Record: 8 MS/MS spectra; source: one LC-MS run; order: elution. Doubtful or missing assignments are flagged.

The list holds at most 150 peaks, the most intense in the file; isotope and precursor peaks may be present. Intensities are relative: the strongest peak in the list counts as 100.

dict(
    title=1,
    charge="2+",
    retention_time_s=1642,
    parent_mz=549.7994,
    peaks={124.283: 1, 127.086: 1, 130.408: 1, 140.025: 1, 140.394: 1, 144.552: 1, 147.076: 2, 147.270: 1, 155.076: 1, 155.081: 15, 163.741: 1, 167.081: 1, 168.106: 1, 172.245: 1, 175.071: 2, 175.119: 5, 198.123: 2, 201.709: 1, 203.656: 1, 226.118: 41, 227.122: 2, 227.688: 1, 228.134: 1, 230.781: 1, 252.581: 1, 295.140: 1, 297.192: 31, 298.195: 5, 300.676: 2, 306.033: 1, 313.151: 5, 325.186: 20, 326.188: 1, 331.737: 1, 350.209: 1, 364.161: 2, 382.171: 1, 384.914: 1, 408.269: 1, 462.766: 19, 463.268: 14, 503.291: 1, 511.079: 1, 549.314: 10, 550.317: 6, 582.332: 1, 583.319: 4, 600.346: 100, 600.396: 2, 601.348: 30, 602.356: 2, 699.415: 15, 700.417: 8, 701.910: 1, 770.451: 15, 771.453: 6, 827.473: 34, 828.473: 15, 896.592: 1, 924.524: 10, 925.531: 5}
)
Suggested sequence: SSPGAVPNTIR
Probability correct: 99%
Source protein: Dolichyl-diphosphooligosaccharide--protein glycosyltransferase subunit WBP1 (WBP1, P33767)
Fragment assignments:
175.12 y1
503.29 y4
600.35 y5
300.68 y5++
699.42 y6
350.21 y6++
770.45 y7
827.47 y8
924.52 y9
462.77 y9++
175.07 b2
582.33 y5-H2O
583.32 y5-NH3
382.17 b5-H2O
147.08 a2
127.09 internal PG-CO
155.08 internal PG
226.12 internal PGA
228.13 internal GAV
295.14 internal PNT-H2O
313.15 internal PNT
325.19 internal PGAV
227.12 internal PGA M+1
326.19 internal PGAV M+1
463.27 y9++ M+1
601.35 y5 M+1
602.36 y5 M+2
700.42 y6 M+1
771.45 y7 M+1
828.47 y8 M+1
925.53 y9 M+1

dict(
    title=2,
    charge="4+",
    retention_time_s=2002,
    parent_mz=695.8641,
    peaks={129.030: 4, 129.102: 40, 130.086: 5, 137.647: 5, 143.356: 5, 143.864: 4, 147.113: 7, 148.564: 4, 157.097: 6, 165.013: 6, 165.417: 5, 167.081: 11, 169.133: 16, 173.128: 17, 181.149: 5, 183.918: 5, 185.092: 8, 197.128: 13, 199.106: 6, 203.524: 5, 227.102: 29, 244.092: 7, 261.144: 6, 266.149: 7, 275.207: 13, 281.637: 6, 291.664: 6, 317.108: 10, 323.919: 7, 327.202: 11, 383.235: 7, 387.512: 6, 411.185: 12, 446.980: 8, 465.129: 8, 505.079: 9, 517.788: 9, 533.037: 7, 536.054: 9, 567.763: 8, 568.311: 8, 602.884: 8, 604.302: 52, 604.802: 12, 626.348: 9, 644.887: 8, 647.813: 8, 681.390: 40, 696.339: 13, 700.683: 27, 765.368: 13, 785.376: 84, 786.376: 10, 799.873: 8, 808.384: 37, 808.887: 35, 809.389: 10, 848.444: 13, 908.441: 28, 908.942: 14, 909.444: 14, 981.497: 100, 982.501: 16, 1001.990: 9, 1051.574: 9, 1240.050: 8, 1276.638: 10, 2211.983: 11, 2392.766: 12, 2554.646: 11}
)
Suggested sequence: IKNEPVPSVSISNDVNTHNEGSSVKK isolated at M+1
Probability correct: 90%
Source protein: 1-acyl-sn-glycerol-3-phosphate acyltransferase (SLC1, P33333)
Fragment assignments:
147.11 y1
275.21 y2
848.44 y8
808.38 y15++
908.44 y17++
291.66 b5++
681.39 b6
1051.57 b10
626.35 b12++
129.10 y1-H2O
130.09 y1-NH3
799.87 y15-NH3++
317.11 internal SND
808.89 y15++ M+1
809.39 y15++ M+2
908.94 y17++ M+1
909.44 y17++ M+2

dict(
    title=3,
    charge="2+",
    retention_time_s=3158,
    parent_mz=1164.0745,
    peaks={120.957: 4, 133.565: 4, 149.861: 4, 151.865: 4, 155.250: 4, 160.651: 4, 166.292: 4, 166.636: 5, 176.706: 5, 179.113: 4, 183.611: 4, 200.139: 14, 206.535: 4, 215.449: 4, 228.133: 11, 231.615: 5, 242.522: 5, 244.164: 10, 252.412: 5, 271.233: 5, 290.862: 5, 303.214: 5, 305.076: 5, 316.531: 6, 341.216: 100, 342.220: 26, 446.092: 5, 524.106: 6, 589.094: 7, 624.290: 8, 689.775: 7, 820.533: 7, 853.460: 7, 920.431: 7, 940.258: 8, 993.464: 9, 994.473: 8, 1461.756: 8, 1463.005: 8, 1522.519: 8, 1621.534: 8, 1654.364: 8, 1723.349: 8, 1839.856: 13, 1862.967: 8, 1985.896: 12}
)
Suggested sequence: NLIFPDSSSQQQQQQQQPPK isolated at M+1
Probability correct: 60%
Fragment assignments:
244.16 y2
993.46 y17++
228.13 b2
341.22 b3
1839.86 b16-H2O
200.14 a2
342.22 b3 M+1

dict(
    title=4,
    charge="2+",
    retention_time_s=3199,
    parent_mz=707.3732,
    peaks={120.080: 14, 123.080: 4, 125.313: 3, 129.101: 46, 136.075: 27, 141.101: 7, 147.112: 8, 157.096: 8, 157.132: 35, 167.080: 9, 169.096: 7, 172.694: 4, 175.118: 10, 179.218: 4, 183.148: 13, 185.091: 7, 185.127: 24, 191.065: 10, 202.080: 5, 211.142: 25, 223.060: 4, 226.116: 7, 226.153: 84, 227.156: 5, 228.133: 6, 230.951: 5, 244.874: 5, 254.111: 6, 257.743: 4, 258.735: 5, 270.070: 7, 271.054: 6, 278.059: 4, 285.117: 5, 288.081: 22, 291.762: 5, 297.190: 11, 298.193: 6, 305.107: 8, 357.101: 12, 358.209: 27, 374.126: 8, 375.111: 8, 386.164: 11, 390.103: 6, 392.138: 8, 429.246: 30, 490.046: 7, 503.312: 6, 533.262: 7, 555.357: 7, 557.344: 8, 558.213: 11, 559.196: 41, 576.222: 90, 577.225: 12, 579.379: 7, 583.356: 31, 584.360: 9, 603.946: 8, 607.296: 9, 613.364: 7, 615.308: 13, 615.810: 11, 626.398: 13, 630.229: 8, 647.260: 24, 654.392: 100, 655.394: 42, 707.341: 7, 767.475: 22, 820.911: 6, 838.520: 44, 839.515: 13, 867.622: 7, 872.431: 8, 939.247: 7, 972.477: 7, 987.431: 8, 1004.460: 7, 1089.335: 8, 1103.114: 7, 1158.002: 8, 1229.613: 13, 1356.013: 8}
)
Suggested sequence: LAPKPLFAPSSNGD
Probability correct: 98%
Source protein: Nucleoporin NUP100/NSP100 (NUP100, Q02629)
Fragment assignments:
191.07 y2
305.11 y3
392.14 y4
576.22 y6
647.26 y7
1004.46 y10
1229.61 y12
615.31 y12++
185.13 b2
767.48 b7
838.52 b8
288.08 y3-NH3
374.13 y4-H2O
375.11 y4-NH3
558.21 y6-H2O
559.20 y6-NH3
630.23 y7-NH3
987.43 y10-NH3
157.13 a2
297.19 internal APK
358.21 internal PLF
386.16 internal PSSN
429.25 internal PLFA
583.36 internal PKPLF
654.39 internal PKPLFA
120.08 Imm-F
577.23 y6 M+1
584.36 internal PKPLF M+1
615.81 y12++ M+1
655.39 internal PKPLFA M+1

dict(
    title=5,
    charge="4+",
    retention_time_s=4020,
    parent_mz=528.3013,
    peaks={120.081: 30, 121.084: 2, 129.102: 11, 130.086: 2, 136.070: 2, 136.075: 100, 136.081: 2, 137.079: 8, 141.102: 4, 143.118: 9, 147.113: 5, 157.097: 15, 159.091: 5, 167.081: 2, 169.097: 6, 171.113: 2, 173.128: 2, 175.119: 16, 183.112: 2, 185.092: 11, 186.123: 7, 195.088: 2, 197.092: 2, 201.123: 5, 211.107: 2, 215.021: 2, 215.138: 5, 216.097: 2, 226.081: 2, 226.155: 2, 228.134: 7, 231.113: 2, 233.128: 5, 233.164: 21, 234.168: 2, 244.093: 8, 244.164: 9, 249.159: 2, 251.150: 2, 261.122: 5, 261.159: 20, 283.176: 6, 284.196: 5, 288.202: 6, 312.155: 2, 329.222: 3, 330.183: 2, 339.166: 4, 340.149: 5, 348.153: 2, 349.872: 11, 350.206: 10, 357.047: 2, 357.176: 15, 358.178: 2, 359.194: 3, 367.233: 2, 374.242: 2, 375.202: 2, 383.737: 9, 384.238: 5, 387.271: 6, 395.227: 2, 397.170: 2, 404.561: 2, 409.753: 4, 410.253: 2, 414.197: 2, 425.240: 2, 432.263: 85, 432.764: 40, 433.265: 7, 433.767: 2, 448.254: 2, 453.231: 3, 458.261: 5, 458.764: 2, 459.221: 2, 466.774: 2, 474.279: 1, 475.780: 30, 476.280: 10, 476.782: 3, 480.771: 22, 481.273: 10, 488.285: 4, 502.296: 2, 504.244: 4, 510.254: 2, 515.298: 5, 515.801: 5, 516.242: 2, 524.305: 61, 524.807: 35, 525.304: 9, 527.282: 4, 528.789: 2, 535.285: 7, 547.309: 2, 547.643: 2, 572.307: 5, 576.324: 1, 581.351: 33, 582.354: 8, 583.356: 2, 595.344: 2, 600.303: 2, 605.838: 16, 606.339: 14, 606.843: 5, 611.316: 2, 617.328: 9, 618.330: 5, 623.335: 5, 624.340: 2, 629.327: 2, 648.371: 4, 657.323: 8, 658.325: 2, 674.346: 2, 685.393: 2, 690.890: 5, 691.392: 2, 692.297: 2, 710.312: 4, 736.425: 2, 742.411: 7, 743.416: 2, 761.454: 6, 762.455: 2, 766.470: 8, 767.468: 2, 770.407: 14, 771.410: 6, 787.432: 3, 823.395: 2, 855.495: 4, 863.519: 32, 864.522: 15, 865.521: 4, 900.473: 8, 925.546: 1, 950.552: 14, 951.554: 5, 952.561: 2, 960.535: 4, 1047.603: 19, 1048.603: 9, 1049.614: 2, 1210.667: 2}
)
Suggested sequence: LFLNELGIYPSPK(cam)GHVIR
Probability correct: 65%
Could also be: LFLNELGIYPSPKGH(cam)VIR (10%)
Localization is not certain.
Fragment assignments, assuming the first:
175.12 y1
288.20 y2
387.27 y3
581.35 y5
766.47 y6
383.74 y6++
863.52 y7
432.26 y7++
950.55 y8
475.78 y8++
1047.60 y9
524.31 y9++
349.87 y9+++
1210.67 y10
605.84 y10++
690.89 y12++
261.16 b2
374.24 b3
488.29 b4
617.33 b5
787.43 b7
466.77 y8-H2O++
515.30 y9-H2O++
600.30 b5-NH3
770.41 b7-NH3
233.16 a2
143.12 internal LG-CO
157.10 internal PS-CO
167.08 internal PS-H2O
171.11 internal LG
185.09 internal PS
195.09 internal GH
216.10 internal NE-CO
226.08 internal NE-H2O
228.13 internal LN
233.13 internal YP-CO
244.09 internal NE
261.12 internal YP
283.18 internal PK(cam)
284.20 internal LGI
339.17 internal LNE-H2O
348.15 internal YPS
357.18 internal LNE
375.20 internal FLN
414.20 internal NELG
504.24 internal FLNE
576.32 internal PK(cam)GHV
120.08 Imm-F
136.08 Imm-Y
121.08 Imm-F M+1
137.08 Imm-Y M+1
234.17 a2 M+1
350.21 y9+++ M+1
358.18 internal LNE M+1
384.24 y6++ M+1
432.76 y7++ M+1
433.27 y7++ M+2
433.77 y7++ M+3
476.28 y8++ M+1
476.78 y8++ M+2
515.80 y9-H2O++ M+1
524.81 y9++ M+1
525.30 y9++ M+2
582.35 y5 M+1
583.36 y5 M+2
606.34 y10++ M+1
606.84 y10++ M+2
618.33 b5 M+1
691.39 y12++ M+1
767.47 y6 M+1
771.41 b7-NH3 M+1
864.52 y7 M+1
865.52 y7 M+2
951.55 y8 M+1
952.56 y8 M+2
1048.60 y9 M+1
1049.61 y9 M+2

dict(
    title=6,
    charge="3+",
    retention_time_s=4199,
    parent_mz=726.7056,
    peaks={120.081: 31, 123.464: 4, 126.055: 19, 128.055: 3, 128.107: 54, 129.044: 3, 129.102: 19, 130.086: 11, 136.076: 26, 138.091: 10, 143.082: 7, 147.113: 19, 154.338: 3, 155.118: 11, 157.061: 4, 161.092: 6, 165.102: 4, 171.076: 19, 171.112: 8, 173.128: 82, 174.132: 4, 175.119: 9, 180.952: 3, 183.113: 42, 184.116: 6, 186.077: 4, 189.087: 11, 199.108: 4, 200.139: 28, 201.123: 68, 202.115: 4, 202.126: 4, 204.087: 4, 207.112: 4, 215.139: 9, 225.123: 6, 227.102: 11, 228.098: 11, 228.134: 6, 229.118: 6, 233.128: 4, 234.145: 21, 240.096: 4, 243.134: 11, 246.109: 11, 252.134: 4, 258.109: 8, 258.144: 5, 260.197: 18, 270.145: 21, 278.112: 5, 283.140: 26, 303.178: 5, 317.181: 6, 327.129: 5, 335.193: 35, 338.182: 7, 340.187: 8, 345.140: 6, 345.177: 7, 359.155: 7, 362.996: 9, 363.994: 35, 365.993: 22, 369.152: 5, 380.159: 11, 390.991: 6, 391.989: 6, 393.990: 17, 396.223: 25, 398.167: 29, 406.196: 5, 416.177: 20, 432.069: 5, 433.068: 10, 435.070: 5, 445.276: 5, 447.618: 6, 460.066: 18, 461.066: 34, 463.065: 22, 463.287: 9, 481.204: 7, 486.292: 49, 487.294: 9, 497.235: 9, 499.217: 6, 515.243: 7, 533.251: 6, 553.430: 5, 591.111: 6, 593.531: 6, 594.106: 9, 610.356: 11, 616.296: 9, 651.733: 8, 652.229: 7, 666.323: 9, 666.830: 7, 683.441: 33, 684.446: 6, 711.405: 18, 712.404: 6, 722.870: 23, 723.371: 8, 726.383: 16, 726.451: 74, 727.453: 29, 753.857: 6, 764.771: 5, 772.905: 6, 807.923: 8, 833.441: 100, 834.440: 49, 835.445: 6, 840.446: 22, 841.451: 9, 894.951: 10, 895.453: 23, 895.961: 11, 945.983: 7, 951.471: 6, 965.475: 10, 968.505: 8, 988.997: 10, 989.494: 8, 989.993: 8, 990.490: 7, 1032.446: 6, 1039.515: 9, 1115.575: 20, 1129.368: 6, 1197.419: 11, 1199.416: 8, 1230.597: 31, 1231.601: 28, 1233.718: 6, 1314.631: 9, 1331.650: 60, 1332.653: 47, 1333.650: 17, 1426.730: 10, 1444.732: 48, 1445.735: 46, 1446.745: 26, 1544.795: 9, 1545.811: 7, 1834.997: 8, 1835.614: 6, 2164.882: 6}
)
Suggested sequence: VTSTSSAVLTDFQETFKTSK isolated at M+1
Probability correct: 99%
Source protein: Dolichyl-diphosphooligosaccharide--protein glycosyltransferase subunit OST2 (OST2, P46964)
Fragment assignments:
147.11 y1
234.15 y2
335.19 y3
463.29 y4
610.36 y5
711.41 y6
840.45 y7
968.51 y8
1115.58 y9
1230.60 y10
1331.65 y11
666.32 y11++
1444.73 y12
722.87 y12++
807.92 y14++
894.95 y16++
989.00 y18++
1039.52 y19++
201.12 b2
129.10 y1-H2O
130.09 y1-NH3
317.18 y3-H2O
445.28 y4-H2O
951.47 y8-NH3
1314.63 y11-NH3
1426.73 y12-H2O
183.11 b2-H2O
270.15 b3-H2O
616.30 b7-H2O
173.13 a2
228.10 internal SSA-H2O
246.11 internal SSA
258.14 internal SAV
345.18 internal SSAV
359.16 internal QET
120.08 Imm-F
174.13 a2 M+1
184.12 b2-H2O M+1
202.13 b2 M+1
666.83 y11++ M+1
712.40 y6 M+1
723.37 y12++ M+1
841.45 y7 M+1
895.45 y16++ M+1
895.96 y16++ M+2
989.49 y18++ M+1
989.99 y18++ M+2
990.49 y18++ M+3
1231.60 y10 M+1
1332.65 y11 M+1
1333.65 y11 M+2
1445.74 y12 M+1
1446.75 y12 M+2

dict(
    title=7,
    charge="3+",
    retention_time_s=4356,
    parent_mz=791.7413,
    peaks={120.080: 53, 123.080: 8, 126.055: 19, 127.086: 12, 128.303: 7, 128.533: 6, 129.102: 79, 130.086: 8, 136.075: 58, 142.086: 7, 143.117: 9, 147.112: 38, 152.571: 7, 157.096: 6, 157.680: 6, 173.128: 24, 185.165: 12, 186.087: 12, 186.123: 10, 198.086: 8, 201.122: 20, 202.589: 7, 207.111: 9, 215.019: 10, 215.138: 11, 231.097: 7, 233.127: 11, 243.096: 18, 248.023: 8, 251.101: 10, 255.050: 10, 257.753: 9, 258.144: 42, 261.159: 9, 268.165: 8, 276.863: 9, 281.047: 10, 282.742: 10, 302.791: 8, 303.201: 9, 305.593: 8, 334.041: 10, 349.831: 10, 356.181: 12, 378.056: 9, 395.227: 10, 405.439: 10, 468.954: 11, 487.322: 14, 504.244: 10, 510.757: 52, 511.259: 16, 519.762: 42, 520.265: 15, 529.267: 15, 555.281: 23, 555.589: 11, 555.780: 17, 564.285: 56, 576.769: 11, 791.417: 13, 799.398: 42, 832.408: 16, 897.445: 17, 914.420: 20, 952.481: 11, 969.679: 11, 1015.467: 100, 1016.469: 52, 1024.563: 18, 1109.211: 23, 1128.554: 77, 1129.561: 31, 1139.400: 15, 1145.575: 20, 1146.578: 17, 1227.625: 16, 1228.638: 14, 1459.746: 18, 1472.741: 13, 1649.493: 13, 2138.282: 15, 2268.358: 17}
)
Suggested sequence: ANTPKVTSTSSAVLTDFQETFK isolated at M+1
Probability correct: 90%
Source protein: Dolichyl-diphosphooligosaccharide--protein glycosyltransferase subunit OST2 (OST2, P46964)
Fragment assignments:
147.11 y1
395.23 y3
799.40 y6
914.42 y7
1015.47 y8
1128.55 y9
1227.63 y10
1472.74 y13
186.09 b2
1145.58 b12
129.10 y1-H2O
130.09 y1-NH3
529.27 b11-NH3++
564.29 b12-H2O++
258.14 internal SAV
120.08 Imm-F
1016.47 y8 M+1
1129.56 y9 M+1
1146.58 b12 M+1
1228.64 y10 M+1

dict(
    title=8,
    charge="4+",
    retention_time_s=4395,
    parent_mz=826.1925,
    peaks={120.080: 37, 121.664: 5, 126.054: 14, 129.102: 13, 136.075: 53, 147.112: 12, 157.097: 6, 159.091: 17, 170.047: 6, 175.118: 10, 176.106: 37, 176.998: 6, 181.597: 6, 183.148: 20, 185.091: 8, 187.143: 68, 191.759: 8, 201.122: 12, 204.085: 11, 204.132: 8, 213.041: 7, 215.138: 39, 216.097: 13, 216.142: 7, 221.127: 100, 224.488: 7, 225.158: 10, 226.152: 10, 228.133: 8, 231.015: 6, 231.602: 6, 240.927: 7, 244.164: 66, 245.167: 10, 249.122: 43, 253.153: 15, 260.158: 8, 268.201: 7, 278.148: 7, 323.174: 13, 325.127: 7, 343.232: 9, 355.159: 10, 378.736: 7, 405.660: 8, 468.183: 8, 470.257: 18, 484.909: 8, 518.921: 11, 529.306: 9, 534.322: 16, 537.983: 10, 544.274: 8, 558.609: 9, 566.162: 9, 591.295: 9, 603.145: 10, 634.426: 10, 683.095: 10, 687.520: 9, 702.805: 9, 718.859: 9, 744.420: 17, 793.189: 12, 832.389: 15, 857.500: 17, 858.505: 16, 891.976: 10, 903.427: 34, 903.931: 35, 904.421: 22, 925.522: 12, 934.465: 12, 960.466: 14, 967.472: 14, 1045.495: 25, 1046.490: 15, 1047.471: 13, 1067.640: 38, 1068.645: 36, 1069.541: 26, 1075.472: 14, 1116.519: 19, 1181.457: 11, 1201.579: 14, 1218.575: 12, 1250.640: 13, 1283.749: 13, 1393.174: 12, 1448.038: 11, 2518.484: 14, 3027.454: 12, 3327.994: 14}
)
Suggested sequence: KPSLHIM(ox)STSTTSTTTDLVTNPILSNISVPK isolated at M+2
Probability correct: 85%
Source protein: 1-phosphatidylinositol 3-phosphate 5-kinase FAB1 (FAB1, P34756)
Fragment assignments:
147.11 y1
244.16 y2
343.23 y3
744.42 y7
857.50 y8
1067.64 y10
534.32 y10++
226.15 b2
157.10 b3++
903.43 b17++
129.10 y1-H2O
591.30 b11-H2O++
245.17 y2 M+1
858.51 y8 M+1
903.93 b17++ M+1
1068.65 y10 M+1

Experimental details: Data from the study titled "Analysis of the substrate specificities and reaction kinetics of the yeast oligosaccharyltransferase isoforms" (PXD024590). The sample originates from Saccharomyces cerevisiae. Immunopurified OST complexes (Ost4-1D4 tag) digested by FASP with trypsin; for site occupancy, peptides deglycosylated with EndoH; C18 ZipTip desalting; nanoLC C18 on Q Exactive, HCD data-dependent MS/MS (400–2000 m/z for occupancy, 800–2000 m/z for glycoprofiling). The sample: strain: BY4742 derivative; material: purified oligosaccharyltransferase complex; genotype: OST3 complex only (ost6 deletion, OST3 overexpression, OST4-1D4 tag); extract: tryptic peptides, EndoH deglycosylated. Protease used: trypsin. The instrument was Q Exactive, and the fragmentation method was HCD.